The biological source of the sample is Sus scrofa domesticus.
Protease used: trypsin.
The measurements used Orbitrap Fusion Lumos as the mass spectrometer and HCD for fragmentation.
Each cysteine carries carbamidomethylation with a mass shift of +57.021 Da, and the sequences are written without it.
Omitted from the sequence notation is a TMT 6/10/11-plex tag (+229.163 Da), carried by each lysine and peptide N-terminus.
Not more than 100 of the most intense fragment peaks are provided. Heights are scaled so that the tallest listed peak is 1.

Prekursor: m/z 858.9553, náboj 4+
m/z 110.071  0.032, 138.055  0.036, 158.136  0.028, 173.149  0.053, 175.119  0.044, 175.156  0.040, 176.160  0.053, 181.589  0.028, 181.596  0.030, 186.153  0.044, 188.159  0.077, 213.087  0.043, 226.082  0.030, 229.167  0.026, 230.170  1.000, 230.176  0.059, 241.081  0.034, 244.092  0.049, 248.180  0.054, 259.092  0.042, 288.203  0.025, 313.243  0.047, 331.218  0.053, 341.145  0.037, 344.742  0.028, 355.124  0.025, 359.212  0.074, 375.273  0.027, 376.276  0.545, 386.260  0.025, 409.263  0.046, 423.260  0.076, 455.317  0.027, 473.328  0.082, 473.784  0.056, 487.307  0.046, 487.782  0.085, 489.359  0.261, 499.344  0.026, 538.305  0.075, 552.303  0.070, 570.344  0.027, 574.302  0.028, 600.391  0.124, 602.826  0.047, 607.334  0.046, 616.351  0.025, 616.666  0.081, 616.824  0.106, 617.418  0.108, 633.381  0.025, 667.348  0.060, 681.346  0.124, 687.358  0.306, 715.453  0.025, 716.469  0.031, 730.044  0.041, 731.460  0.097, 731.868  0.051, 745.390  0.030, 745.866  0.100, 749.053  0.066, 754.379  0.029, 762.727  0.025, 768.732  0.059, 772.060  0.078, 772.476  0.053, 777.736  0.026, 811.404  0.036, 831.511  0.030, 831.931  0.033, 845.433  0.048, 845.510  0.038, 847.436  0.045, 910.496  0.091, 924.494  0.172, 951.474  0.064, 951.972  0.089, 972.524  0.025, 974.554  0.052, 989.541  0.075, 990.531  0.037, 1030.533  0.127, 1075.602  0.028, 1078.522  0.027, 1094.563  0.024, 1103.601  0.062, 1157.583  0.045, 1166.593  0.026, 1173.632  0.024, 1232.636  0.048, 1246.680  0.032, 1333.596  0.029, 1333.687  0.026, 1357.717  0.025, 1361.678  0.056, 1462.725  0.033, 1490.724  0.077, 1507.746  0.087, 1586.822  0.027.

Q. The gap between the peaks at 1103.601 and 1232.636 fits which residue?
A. The two peaks differ by 129.035; this matches glutamate (E), residue mass 129.043.

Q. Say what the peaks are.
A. tag ion (230.17), a1 (331.22), b1 (359.21), y1 (376.28), b3++ (423.26), b4++ (487.78), y2 (489.36), b5++ (552.30), y3-NH3 (600.39), int. KEE (616.35), b9+++ (616.67), b6++ (616.82), y3 (617.42), b7++ (681.35), b2 (716.47), y4 (731.46), int. KEEE (745.39), b8++ (745.87), b14+++ (777.74), b3 (845.51), b9++ (924.49), y6-NH3 (972.52), b4 (974.55), y6 (989.54), a5 (1075.60), b5 (1103.60), b14-NH3++ (1157.58), b6 (1232.64), y9 (1246.68), a7 (1333.69), y10-NH3 (1357.72), b7 (1361.68), a8 (1462.73), b8 (1490.72)

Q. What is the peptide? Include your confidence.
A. {"EKEEEEEEKPNQGSIEENQIK": "90%"}

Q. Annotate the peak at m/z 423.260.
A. m/z: 423.260 | Ion: b3++ | Description: the first 3 residues (EKE), charge 2+

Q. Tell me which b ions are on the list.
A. b1, b2, b3, b4, b5, b6, b7, b8, b9 and b14.